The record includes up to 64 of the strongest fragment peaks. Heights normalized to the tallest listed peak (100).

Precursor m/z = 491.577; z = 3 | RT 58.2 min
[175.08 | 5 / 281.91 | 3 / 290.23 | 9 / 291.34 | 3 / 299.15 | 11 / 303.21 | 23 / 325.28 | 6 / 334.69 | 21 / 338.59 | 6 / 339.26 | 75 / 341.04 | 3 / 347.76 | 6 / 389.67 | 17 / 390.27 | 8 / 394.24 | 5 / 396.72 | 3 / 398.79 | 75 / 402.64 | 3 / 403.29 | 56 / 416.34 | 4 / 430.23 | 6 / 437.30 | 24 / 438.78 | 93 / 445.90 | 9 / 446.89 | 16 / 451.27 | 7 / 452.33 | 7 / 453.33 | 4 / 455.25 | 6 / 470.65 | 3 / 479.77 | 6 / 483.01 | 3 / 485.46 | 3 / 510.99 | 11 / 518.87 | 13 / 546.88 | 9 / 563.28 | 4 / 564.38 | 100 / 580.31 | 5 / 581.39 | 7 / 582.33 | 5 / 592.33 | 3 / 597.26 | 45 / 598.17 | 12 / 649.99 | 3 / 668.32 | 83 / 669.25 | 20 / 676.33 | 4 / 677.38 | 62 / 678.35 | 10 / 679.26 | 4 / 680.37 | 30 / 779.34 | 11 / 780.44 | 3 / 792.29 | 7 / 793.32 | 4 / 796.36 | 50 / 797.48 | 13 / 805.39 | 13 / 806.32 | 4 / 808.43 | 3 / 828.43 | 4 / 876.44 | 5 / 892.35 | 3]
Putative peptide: [TMTpro]-DSGIQAC[Carbamidomethyl]FDR 99%
PTMs: a TMTpro tag on the N-terminus and carbamidomethylation on C7
Formula: C55[13C]7H98N16[15N]2O21S
Bonds covered: 7 of 9
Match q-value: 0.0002
Source protein: Guanine nucleotide-binding protein G(t) subunit alpha-1 (Gnat1, P20612)
Position in protein: 129-138
Protein's organism: Mus musculus
Observed mass: 1471.709 Da
Stretches of unproven order: D1-G3
Fragment assignments: y1+ (175.08), y2+ (290.23), y4++ (299.15), y5++ (334.69), b4++ (339.26), y6-H2O++ (389.67), y6++ (398.79), b5++ (403.29), y3+ (437.30), b6++ (438.78), y7++ (455.25), b3+ (564.38), b8++ (592.33), y4+ (597.26), y4+ isotope (598.17), b9++ (649.99), y5+ (668.32), y5+ isotope (669.25), b4+ (677.38), b4+ isotope (678.35), y6-NH3+ (779.34), y6-NH3+ isotope (780.44), y6+ (796.36), y6+ isotope (797.48), b5+ (805.39), b5+ isotope (806.32), b6+ (876.44)

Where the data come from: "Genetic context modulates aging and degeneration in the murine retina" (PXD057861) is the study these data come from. The analysed material came from Mus musculus. Experimental condition: material: retina; mixed conditions: nine mouse strains at 4, 12 and 18 months, both sexes, plus pooled carrier channel. Protease used: trypsin. Spectra from Orbitrap Eclipse, fragmentation method CID. Fragment masses are of low resolution, good to about 0.5 m/z.